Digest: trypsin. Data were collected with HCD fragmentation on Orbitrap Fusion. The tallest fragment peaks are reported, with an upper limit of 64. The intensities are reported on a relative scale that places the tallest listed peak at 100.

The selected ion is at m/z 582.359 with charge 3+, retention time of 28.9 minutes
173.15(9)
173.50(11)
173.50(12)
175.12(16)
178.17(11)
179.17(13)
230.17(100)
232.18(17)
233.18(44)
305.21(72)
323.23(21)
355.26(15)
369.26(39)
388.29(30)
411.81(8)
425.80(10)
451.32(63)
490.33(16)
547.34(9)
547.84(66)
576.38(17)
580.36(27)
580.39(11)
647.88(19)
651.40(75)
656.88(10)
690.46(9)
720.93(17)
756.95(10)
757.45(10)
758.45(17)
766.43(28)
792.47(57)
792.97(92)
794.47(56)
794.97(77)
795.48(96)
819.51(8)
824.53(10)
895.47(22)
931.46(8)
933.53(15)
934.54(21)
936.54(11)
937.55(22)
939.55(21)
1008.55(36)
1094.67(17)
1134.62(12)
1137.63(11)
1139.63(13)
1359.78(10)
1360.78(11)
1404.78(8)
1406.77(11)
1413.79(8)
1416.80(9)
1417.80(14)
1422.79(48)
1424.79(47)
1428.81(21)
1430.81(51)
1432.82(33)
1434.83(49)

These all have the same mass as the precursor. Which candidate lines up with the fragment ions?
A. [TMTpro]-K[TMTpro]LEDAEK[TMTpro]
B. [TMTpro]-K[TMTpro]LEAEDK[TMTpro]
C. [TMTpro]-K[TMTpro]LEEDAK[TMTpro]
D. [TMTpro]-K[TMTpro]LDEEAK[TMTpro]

Final answer: A, [TMTpro]-K[TMTpro]LEDAEK[TMTpro]. The matched b and y ions number 12 for A, 8 for B, 8 for C and 9 for D.

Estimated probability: 0.99
What each peak is:
tag ion	305.21
b1^2	369.26
b2^2	425.80
y1	451.32
b3^2	490.33
b4^2	547.84
y2	580.36
b6^2	647.88
y3	651.40
y4	766.43
y5	895.47
y6	1008.55
b4	1094.67